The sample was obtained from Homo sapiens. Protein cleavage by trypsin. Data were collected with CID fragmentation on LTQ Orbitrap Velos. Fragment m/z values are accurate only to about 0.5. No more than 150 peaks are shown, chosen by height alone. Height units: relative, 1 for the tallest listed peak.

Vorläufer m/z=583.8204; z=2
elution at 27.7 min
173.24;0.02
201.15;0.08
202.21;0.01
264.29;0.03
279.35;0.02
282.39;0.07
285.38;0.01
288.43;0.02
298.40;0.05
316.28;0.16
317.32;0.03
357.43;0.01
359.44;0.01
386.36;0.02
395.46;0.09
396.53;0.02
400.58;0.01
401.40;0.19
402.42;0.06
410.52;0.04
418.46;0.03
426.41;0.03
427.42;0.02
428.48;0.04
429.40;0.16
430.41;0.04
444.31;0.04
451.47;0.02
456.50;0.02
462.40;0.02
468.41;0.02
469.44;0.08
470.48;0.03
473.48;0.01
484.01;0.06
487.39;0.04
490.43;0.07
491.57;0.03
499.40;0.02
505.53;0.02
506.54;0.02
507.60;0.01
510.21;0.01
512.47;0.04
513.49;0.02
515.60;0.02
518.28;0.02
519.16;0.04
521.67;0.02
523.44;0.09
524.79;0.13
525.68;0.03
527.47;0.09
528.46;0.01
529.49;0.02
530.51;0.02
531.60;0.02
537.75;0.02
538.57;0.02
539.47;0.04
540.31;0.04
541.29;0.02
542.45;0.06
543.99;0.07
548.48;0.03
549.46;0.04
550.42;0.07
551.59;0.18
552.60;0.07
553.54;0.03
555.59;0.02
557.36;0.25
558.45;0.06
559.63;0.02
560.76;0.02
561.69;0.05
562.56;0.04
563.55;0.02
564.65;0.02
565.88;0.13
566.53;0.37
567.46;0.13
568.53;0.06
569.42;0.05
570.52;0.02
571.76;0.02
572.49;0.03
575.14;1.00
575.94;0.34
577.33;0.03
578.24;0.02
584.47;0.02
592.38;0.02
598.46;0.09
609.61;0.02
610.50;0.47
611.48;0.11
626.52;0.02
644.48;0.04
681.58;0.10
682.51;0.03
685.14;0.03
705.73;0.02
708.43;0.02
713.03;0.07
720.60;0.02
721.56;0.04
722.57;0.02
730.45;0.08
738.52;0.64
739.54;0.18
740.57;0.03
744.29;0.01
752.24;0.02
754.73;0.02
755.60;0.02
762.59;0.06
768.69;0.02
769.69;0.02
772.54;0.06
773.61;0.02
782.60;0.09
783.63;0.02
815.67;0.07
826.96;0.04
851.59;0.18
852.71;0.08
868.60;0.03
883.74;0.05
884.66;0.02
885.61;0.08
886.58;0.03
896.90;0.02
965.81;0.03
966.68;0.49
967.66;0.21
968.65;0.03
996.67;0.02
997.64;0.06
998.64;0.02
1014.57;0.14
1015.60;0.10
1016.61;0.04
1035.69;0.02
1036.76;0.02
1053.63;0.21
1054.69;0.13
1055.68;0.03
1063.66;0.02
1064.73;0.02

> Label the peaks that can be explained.
282.39	y2 +EK[+6.0201]
395.46	y3 +L
523.44	y4 +Q
610.50	y5 +S
738.52	y6 +Q
851.59	y7 +I
966.68	y8 +D
1053.63	y9 +S
527.47	y9++
201.15	b2 +IS
316.28	b3 +D
429.40	b4 +I
557.36	b5 +Q
644.48	b6 +S
772.54	b7 +Q
885.61	b8 +L
1014.57	b9 +E
264.29	y2-H2O
720.60	y6-H2O
1035.69	y9-H2O
539.47	b5-H2O
868.60	b8-NH3
996.67	b9-H2O
997.64	b9-NH3
401.40	a4
575.14	p-H2O++
396.53	y3 isotope
430.41	b4 isotope
558.45	b5 isotope
611.48	y5 isotope
739.54	y6 isotope
773.61	b7 isotope
852.71	y7 isotope
886.58	b8 isotope
967.66	y8 isotope
998.64	b9-NH3 isotope
1015.60	b9 isotope
1054.69	y9 isotope

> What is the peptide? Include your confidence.
ISDIQSQLEK[+6.0201] (confidence 99%)

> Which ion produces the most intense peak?
m/z 575.14 is assigned as p-H2O++, that is, the whole peptide after loss of water.

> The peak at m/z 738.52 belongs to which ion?
The ion at m/z 738.52 is y6, corresponding to the last 6 residues (QSQLEK), charge 1+.